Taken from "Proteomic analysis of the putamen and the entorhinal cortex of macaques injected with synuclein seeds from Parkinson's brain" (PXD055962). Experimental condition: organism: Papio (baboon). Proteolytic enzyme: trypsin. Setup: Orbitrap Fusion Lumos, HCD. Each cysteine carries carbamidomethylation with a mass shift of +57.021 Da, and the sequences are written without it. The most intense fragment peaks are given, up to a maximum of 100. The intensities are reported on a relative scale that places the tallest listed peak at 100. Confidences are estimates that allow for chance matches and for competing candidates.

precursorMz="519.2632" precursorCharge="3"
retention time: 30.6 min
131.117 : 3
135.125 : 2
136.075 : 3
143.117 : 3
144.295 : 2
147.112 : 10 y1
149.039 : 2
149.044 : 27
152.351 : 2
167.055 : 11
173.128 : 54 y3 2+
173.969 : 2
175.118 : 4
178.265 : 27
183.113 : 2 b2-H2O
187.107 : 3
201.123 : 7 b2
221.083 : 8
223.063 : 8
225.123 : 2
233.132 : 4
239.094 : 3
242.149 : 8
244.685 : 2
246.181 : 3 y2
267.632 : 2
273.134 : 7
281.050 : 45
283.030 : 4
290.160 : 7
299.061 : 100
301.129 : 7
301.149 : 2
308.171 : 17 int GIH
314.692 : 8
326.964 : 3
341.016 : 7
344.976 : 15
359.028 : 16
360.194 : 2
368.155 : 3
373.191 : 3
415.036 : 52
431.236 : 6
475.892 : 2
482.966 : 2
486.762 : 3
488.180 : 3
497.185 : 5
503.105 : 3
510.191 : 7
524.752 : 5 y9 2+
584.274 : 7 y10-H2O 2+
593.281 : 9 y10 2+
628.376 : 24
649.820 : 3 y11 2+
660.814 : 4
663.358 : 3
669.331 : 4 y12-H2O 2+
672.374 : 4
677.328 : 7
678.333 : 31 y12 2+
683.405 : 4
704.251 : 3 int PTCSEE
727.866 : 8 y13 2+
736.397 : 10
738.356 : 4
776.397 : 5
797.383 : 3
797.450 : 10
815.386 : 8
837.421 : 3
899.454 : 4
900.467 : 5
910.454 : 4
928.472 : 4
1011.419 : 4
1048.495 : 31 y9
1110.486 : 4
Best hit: TVGIHPTCSEEVVK
Match probability: 99%
Error: -2.2 ppm | Matched intensity: 26% | Bonds covered: 8 of 13 | Protein match: thioredoxin-disulfide reductase (NADPH) (TXNRD2, A0A096N6U2) | Residues: 493-506 | Residues the ladder does not order: P6-E11